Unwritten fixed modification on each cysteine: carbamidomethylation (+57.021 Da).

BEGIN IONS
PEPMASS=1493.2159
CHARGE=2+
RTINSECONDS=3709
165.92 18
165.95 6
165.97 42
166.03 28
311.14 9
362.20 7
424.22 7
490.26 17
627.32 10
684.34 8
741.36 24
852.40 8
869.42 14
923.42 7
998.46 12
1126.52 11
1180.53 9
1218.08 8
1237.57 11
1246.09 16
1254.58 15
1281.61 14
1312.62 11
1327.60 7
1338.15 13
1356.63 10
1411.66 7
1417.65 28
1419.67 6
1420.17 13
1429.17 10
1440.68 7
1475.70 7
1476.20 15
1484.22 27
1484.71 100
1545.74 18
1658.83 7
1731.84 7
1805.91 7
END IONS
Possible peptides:
#1 FYLAGNQEQEFLKYQQEQGGHQSQK 99%
Modifications: none
Chemical formula: C132H193N37O43
Precursor error: +4.0 ppm
Residues whose order the peaks leave open: G5-E8, Q9-E10, S23-Q24
Peak identities: 362.20 is y3; 490.26 is y4; 627.32 is y5; 684.34 is y6; 741.36 is y7; 869.42 is y8; 998.46 is y9; 1126.52 is y10; 1254.58 is y11; 1417.65 is y12; 1545.74 is y13; 1658.83 is y14; 1805.91 is y15; 1246.09 is y21^2+; 1281.61 is y22^2+; 1338.15 is y23^2+; 1419.67 is y24^2+; 311.14 is b2; 424.22 is b3; 923.42 is b8; 1180.53 is b10; 1327.60 is b11; 1440.68 is b12; 1731.84 is b14; 1312.62 is b22^2+; 1420.17 is b24^2+; 852.40 is y8-NH3; 1237.57 is y11-NH3; 1484.22 is precursor-H2O^2+; 1484.71 is precursor-NH3^2+

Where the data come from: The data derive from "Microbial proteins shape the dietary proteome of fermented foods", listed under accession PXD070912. Protein cleavage by trypsin. The mass spectrometer used was Orbitrap Exploris 480, with HCD as the fragmentation method.